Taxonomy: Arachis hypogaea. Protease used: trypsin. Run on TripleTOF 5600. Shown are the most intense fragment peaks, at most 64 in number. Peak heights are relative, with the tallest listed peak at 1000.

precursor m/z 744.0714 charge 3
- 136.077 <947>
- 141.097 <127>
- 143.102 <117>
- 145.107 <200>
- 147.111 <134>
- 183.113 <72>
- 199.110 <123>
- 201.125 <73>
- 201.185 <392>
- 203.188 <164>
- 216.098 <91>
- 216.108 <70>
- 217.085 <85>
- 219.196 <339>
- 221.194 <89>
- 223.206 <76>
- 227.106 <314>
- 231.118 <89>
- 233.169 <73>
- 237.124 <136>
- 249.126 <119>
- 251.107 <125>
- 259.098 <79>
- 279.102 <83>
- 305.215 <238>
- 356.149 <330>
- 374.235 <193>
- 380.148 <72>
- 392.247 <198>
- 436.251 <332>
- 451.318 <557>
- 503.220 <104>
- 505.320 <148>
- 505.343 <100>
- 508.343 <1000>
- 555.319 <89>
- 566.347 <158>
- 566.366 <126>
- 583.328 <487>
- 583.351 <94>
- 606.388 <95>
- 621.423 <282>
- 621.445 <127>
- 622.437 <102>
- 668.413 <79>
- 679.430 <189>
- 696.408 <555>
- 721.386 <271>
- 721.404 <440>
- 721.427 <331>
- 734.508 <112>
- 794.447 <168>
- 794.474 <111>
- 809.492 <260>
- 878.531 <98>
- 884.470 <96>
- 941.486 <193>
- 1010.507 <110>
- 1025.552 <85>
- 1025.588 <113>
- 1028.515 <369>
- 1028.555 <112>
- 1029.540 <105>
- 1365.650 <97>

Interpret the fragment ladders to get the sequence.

The precursor m/z of 744.0714 at charge 3+ translates to a neutral mass of 2229.192 Da.

y ions in order from the C-terminus, measured from water plus a proton (19.018):
y1 451.318: +432.300 = K(+304.21)
y2 566.347: +115.029 = D
y3 679.430: +113.083 = L/I
y4 794.447: +115.017 = D
From the last y ion up to MH+: 1435.75 = a stretch that the mass alone does not identify

The b ladder begins at 1.007 (a proton) and is read from the N-terminus:
b1 436.251: +435.244 = M with the terminal +304.21
b2 583.328: +147.077 = F
b3 696.408: +113.080 = L/I
b4 809.492: +113.084 = L/I
b6 1025.552: +216.060 = possibly D + T, or E + S (order not shown)

Across the two ladders, b 1025.552 to the complement of y 794.447: 411.21 = a stretch that the mass alone does not identify

Reading, N- to C-terminus: (itraq8)-MFLL(216.060 Da)(411.21 Da)DLDK(itraq8) (unresolved stretches are given as masses). Mass does not tell L from I, so L stands for either.

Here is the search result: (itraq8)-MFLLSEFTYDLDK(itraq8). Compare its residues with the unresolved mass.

Gap 216.060 -> SE (216.075)
Gap 411.21 -> FTY (411.179)
Peptide mass: 2229.185 Da (calculated).

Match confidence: 0.99
What each peak is:
136.077 → immonium Y
451.318 → y1+
696.408 → b3+
583.328 → b2+
436.251 → b1+
809.492 → b4+
305.215 → intact tag
679.430 → y3+
794.447 → y4+
566.347 → y2+
555.319 → a2+
1025.552 → b6+
668.413 → a3+
380.148 → TYD internal